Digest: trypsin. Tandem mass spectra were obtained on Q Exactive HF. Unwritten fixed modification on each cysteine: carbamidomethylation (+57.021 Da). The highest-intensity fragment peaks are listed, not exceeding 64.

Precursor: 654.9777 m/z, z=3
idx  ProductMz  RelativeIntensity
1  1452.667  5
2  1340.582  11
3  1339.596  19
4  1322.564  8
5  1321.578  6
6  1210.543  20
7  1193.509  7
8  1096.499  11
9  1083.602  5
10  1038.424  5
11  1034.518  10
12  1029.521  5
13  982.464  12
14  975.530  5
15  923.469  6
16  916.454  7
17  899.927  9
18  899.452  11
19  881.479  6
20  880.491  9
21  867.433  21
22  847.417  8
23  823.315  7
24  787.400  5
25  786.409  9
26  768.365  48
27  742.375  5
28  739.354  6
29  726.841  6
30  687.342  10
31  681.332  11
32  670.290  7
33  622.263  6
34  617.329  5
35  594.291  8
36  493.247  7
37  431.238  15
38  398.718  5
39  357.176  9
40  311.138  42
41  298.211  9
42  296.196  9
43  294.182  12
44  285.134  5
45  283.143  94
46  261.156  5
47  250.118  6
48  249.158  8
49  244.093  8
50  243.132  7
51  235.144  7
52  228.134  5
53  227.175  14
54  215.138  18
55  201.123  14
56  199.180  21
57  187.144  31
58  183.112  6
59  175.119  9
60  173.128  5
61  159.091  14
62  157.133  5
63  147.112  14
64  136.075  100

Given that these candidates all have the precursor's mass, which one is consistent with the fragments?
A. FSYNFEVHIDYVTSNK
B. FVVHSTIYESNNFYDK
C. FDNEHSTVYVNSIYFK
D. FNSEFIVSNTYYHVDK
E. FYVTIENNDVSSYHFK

(E)
Count of matched b and y ions: 2 for A, 1 for B, 3 for C, 1 for D and 14 for E.

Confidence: 99%
Fragment assignments:
Y immonium	136.075
a(2)	283.143
y(6)	768.365
b(2)	311.138
int(TI-28)	187.144
b(7)	867.433
y(10)	1210.543
y(11)	1339.596
int(TI)	215.138
y(3)	431.238
int(VT)	201.123
y(1)	147.112
y(8)	982.464
y(2)	294.182
b(9)	1096.499
y(5)	681.332
int(IEN)	357.176
y(15)-17^2	899.927
y(11)-17	1322.564
int(EN)	244.093
int(IE)	243.132
y(10)-17	1193.509
b(4)-18	493.247
y(11)^2	670.290
y(12)^2	726.841
int(VT-18)	183.112
y(11)-18	1321.578
y(12)	1452.667
int(VT-28)	173.128
int(HF)	285.134